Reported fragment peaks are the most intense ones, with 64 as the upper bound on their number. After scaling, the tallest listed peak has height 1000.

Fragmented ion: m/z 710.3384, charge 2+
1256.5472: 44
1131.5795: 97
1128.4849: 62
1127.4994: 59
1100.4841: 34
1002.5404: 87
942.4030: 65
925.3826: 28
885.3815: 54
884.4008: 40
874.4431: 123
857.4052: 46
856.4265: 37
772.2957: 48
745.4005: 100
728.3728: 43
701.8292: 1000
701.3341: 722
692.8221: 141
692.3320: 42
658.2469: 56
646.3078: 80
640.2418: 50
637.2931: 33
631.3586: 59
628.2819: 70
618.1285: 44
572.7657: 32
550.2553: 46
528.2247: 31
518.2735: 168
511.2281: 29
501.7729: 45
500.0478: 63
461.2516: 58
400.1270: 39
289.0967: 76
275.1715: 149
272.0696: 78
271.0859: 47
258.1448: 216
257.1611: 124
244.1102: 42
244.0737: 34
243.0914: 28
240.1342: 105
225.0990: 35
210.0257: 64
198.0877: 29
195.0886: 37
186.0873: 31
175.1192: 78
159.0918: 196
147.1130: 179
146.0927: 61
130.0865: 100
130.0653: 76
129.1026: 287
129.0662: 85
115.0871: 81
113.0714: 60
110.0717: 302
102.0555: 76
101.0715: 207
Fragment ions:
m/z 147.11: y1 +K
m/z 275.17: y2 +Q
m/z 461.25: y3 +W
m/z 518.27: y4 +G
m/z 631.36: y5 +L
m/z 745.40: y6 +N
m/z 874.44: y7 +E
m/z 1002.54: y8 +K
m/z 501.77: y8(2+)
m/z 1131.58: y9 +E
m/z 646.31: y10(2+) +C[Carbamidomethyl]
m/z 289.10: b2 +QC[Carbamidomethyl]
m/z 129.10: y1-18
m/z 130.09: y1-17
m/z 257.16: y2-18
m/z 258.14: y2-17
m/z 728.37: y6-17
m/z 856.43: y7-18
m/z 271.09: b2-18
m/z 272.07: b2-17
m/z 400.13: b3-18
m/z 528.22: b4-18
m/z 658.25: b5-17
m/z 772.30: b6-17
m/z 884.40: b7-18
m/z 885.38: b7-17
m/z 942.40: b8-17
m/z 1127.50: b9-18
m/z 1128.48: b9-17
m/z 1256.55: b10-17
m/z 628.28: b10-18(2+)
m/z 101.07: a1
m/z 701.33: p-18(2+)
m/z 701.83: p-17(2+)
m/z 244.11: int. GW
m/z 102.06: Imm-E
m/z 159.09: Imm-W
Candidate: QC[Carbamidomethyl]EKENLGWQK
Assignment confidence: 0.99
Mods: carbamidomethylation on C2
Molecular formula: C60H94N18O20S
Calculated mass: 1418.6612 Da
Error: +0.7 ppm
Intensity explained: 75%
Bonds covered: 10 of 10
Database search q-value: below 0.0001
Organism: Homo sapiens

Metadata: In terms of species, the sample is from Homo sapiens. The protease used was trypsin. The mass spectrometer was Q Exactive HF.